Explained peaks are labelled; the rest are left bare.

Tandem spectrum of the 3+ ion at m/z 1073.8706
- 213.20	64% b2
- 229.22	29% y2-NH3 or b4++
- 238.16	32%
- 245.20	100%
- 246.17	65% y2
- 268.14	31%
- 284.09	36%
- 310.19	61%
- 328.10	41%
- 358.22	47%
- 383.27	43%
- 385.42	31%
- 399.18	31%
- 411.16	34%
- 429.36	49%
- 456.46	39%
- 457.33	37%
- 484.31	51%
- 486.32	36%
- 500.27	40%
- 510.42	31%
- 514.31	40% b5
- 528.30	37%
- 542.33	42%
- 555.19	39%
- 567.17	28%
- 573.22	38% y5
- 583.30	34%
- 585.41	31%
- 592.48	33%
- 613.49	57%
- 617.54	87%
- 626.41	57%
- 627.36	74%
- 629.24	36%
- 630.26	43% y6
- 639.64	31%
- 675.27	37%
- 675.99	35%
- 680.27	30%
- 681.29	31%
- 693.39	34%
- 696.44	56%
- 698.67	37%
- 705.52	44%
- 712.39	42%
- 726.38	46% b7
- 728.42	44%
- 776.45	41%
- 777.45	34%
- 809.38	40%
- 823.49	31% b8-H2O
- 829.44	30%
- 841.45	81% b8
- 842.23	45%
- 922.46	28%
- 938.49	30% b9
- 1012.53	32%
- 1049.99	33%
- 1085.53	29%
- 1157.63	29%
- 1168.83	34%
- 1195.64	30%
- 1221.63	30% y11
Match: VLEDGVLDPETTVVSIFPSPM[Oxidation]LYAGPTEVQ (0.90)
PTMs: oxidation on M21 | Theoretical neutral mass: 3218.5945 Da | Mass error: -1.4 ppm | Share of listed intensity explained: 19% | Cleavages seen: 9 of 29 | Observed mass: 3218.590 Da | Peptide ends: one end was not made by the enzyme | Stretches of unproven order: V1-L2, E3-G5, V6-L7, E10-S19, P20-A24, P26-E28, V29-Q30

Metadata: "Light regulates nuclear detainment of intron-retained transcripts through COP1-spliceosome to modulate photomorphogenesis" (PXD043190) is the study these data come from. Organism: Arabidopsis thaliana. The enzyme used for digestion was trypsin. Instrument: Orbitrap Fusion, HCD. Fragment m/z values are accurate only to about 0.5.